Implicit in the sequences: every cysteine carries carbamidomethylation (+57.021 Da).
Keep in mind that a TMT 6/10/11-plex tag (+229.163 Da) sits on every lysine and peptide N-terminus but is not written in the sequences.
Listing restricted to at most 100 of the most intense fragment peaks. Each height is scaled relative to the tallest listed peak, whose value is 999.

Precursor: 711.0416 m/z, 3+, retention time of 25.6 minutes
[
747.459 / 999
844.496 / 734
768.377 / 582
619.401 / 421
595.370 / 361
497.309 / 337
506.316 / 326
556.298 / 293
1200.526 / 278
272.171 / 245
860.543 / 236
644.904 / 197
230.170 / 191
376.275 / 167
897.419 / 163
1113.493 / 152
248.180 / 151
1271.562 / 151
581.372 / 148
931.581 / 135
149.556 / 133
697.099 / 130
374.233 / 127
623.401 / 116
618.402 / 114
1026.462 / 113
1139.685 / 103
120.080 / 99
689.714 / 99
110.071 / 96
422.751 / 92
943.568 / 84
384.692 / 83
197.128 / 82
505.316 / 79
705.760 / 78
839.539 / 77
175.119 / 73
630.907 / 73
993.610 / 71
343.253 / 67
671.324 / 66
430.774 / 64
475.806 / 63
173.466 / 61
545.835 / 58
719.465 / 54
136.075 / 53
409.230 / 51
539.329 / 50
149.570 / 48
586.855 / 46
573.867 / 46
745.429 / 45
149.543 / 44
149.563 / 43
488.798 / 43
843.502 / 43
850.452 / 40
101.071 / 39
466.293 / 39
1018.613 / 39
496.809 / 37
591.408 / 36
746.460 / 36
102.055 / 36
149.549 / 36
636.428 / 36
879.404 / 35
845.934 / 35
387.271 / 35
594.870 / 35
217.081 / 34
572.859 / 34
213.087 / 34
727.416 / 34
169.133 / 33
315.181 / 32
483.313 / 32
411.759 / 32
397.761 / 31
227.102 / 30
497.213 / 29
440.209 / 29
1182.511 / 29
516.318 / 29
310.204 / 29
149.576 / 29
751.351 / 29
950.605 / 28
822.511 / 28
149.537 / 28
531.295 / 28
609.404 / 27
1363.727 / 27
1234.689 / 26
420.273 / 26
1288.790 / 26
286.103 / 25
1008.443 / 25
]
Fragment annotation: {"101.07": "Imm-Q", "102.06": "Imm-E", "110.07": "Imm-H", "120.08": "Imm-F", "136.08": "Imm-Y", "175.12": "y1+", "213.09": "internal PD", "217.08": "internal SE", "227.10": "internal EP", "230.17": "intact tag", "272.17": "y2+", "343.25": "b1+", "384.69": "y6++", "409.23": "y3+", "440.21": "y7-H2O++", "497.21": "internal PDFH", "506.32": "b2+", "556.30": "y4+", "591.41": "a3+", "619.40": "b3+", "671.32": "y5+", "719.47": "a4+", "747.46": "b4+", "751.35": "y6-NH3+", "768.38": "y6+", "860.54": "b5+", "879.40": "y7-H2O+", "897.42": "y7+", "931.58": "b6+", "1008.44": "y8-H2O+", "1018.61": "b7+", "1026.46": "y8+", "1113.49": "y9+", "1182.51": "y10-H2O+", "1200.53": "y10+", "1234.69": "b9+", "1271.56": "y11+", "1363.73": "b10+"}
Sequence: LYIQIASSEEPDFHPR (90%)
Modifications: only the fixed ones | Monoisotopic mass: 2130.0949 Da | Matched intensity: 52% | Backbone bonds with an ion: 15 of 15 | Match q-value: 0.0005 | Protein's organism: Chaetomium thermophilum | Precursor neutral mass: 2130.103 Da

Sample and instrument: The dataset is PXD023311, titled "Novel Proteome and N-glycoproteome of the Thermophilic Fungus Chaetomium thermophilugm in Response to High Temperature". Sample organism: Thermochaetoides thermophila. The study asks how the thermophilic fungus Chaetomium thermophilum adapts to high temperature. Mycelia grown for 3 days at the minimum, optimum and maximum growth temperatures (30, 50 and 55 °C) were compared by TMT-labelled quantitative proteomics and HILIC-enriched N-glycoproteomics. Conditions of this sample: strain: CGMCC 3.17990; material: mycelium; medium: CCM medium; time: 3 days growth; temperature: 30, 50 and 55 °C mixed in one TMT set; fraction: 16. The enzyme used for digestion was trypsin. Data were collected with HCD fragmentation on Q Exactive Plus.